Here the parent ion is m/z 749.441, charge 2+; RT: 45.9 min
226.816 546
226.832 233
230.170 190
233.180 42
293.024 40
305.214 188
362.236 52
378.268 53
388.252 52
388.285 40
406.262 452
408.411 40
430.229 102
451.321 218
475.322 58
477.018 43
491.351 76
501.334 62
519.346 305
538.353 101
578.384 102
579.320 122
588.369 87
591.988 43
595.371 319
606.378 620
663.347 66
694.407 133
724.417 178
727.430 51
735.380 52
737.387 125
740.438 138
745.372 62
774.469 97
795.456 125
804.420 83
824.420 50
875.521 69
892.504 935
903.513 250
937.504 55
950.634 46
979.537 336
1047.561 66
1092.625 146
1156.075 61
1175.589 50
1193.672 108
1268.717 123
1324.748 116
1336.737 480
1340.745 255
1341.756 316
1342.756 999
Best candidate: (tmtpro)-TLSPAEGSK(tmtpro) (prob. 99%)
Calculated mass: 1496.8696 Da
Intensity explained: 50%
Bond coverage: 8 of 8
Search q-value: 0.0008
Measured neutral mass: 1496.867 Da
Termini: one end was not made by the enzyme
Assignments:
226.816 546 unassigned
226.832 233 unassigned
230.170 190 unassigned
233.180 42 unassigned
293.024 40 unassigned
305.214 188 intact tag
362.236 52 unassigned
378.268 53 a1
388.252 52 unassigned
388.285 40 unassigned
406.262 452 b1
408.411 40 unassigned
430.229 102 unassigned
451.321 218 y1
475.322 58 unassigned
477.018 43 unassigned
491.351 76 a2
501.334 62 b2-H2O
519.346 305 b2
538.353 101 y2
578.384 102 a3
579.320 122 unassigned
588.369 87 b3-H2O
591.988 43 unassigned
595.371 319 y3
606.378 620 b3
663.347 66 unassigned
694.407 133 unassigned
724.417 178 y4
727.430 51 unassigned
735.380 52 unassigned
737.387 125 unassigned
740.438 138 p-H2O^2
745.372 62 unassigned
774.469 97 b5
795.456 125 y5
804.420 83 unassigned
824.420 50 unassigned
875.521 69 a6
892.504 935 y6
903.513 250 b6
937.504 55 unassigned
950.634 46 unassigned
979.537 336 y7
1047.561 66 b8
1092.625 146 y8
1156.075 61 unassigned
1175.589 50 unassigned
1193.672 108 unassigned
1268.717 123 unassigned
1324.748 116 unassigned
1336.737 480 unassigned
1340.745 255 unassigned
1341.756 316 unassigned
1342.756 999 unassigned

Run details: Digestion: trypsin. Acquisition was done on Orbitrap Fusion Lumos.